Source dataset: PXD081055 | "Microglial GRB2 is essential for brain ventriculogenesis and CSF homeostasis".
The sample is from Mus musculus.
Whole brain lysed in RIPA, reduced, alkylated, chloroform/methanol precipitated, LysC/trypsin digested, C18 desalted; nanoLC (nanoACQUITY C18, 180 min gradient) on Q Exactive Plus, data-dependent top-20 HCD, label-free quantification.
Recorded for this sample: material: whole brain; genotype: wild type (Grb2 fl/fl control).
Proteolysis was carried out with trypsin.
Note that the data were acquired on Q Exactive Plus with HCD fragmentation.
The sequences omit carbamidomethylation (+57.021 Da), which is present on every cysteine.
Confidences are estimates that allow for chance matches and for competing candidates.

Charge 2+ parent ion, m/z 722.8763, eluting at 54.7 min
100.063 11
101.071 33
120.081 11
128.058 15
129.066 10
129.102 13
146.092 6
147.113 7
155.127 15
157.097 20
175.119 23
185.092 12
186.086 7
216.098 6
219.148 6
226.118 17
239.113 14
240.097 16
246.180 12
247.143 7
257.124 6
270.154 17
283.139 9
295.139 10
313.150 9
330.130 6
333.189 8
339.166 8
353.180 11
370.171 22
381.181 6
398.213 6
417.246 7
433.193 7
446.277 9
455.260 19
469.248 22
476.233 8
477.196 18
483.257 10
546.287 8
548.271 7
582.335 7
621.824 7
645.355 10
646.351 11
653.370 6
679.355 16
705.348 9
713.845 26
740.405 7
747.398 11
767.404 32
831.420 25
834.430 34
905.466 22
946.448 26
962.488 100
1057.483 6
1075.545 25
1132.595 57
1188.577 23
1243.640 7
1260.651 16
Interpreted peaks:
imm(Q) 101.071
internal-GA 129.066
a2 157.097
y1 175.119
b2 185.092
internal-QG 186.086
internal-GAS 216.098
internal-PQ 226.118
internal-PQG 283.139
b3-H2O 295.139
b3 313.150
y3 333.189
b4 370.171
a5 455.260
b5 483.257
y13-H2O^2+ 621.824
y6 646.351
y14^2+ 679.355
y7 747.398
y8 834.430
y9 905.466
y10 962.488
y12 1132.595
y13 1260.651
Top candidate: SPQGLGASTAEISAR (0.99)
Calculated monoisotopic mass: 1443.7318 Da
Mass error: +4.3 ppm
Intensity explained: 50%
Bond coverage: 11 of 14
Protein match: Receptor-type tyrosine-protein phosphatase delta (Ptprd, Q64487)
Protein's organism: Mus musculus
Observed mass: 1443.738 Da
Order not shown by the fragments: A10-I12, S13-A14